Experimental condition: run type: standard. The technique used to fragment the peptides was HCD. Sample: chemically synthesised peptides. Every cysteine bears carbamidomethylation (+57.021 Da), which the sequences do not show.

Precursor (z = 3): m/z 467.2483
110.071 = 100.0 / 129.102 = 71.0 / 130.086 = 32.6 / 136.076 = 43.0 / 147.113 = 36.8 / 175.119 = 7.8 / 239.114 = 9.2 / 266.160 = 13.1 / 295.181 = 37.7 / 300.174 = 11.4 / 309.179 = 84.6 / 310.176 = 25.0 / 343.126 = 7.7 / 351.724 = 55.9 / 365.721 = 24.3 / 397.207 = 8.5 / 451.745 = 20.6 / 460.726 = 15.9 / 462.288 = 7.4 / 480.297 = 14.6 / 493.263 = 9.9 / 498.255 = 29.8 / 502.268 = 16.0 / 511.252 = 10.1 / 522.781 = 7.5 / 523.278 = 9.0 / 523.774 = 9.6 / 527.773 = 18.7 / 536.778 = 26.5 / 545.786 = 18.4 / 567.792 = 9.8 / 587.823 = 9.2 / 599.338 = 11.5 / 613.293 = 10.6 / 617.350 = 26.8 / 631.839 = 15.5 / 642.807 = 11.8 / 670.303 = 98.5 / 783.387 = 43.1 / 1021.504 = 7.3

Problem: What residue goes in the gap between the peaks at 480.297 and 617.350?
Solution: Measured gap 137.053 versus residue mass 137.059: a match to histidine (H).

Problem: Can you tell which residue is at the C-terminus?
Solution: Lysine, symbol K.

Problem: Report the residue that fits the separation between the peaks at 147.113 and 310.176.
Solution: Gap: 163.063 | Match: tyrosine (Y) | Residue mass: 163.063

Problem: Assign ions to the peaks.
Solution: 147.113 [y1], 310.176 [y2], 397.207 [y3], 498.255 [y4], 670.303 [y6], 783.387 [y7], 460.726 [y8++], 511.252 [y9++], 567.792 [y10++], 631.839 [y11++], 266.160 [b2], 480.297 [b4], 617.350 [b5], 309.179 [b5++], 365.721 [b6++], 451.745 [b8++], 502.268 [b9++], 545.786 [b10++], 129.102 [y1-H2O], 130.086 [y1-NH3], 599.338 [b5-H2O], 300.174 [b5-H2O++], 493.263 [b9-H2O++], 536.778 [b10-H2O++], 239.114 [internal TH], 110.071 [imm. H], 136.076 [imm. Y]

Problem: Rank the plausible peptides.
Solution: {"HKITHIGDTSYK": "99%"}